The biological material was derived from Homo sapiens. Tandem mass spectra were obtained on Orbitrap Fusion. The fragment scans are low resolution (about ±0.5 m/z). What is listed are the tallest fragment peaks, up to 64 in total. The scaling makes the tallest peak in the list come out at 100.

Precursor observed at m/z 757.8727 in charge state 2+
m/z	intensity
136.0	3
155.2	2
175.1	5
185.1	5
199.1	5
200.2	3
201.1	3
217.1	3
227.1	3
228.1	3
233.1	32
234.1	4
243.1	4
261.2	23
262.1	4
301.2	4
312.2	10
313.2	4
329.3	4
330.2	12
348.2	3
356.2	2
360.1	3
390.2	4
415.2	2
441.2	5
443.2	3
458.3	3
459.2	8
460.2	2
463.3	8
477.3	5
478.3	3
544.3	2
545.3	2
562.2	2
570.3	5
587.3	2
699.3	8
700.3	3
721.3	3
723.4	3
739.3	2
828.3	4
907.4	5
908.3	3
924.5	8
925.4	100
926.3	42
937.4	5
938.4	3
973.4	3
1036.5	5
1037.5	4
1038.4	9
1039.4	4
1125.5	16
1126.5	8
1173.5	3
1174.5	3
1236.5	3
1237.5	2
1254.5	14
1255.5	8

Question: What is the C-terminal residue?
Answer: Arginine (R).

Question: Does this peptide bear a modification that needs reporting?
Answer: Yes, it has a heavy SILAC label on R12.

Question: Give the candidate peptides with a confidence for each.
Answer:
1. FLESLPEEEQQR(+10) | 99%

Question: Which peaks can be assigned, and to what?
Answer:
925.4,y7
926.3,y7 13C
233.1,a2
261.2,b2
1125.5,y9
1254.5,y10
1038.4,y8
699.3,y5
459.2,b4-H2O
1255.5,y10 13C
1126.5,y9 13C
463.3,y7^2+
441.2,y3
907.4,y7-H2O
570.3,y4
477.3,b4
185.1,y1
828.3,y6
390.2,b3
1039.4,y8 13C
243.1,b2-H2O
313.2,y2
1236.5,y10-H2O
700.3,y5 13C
562.2,a5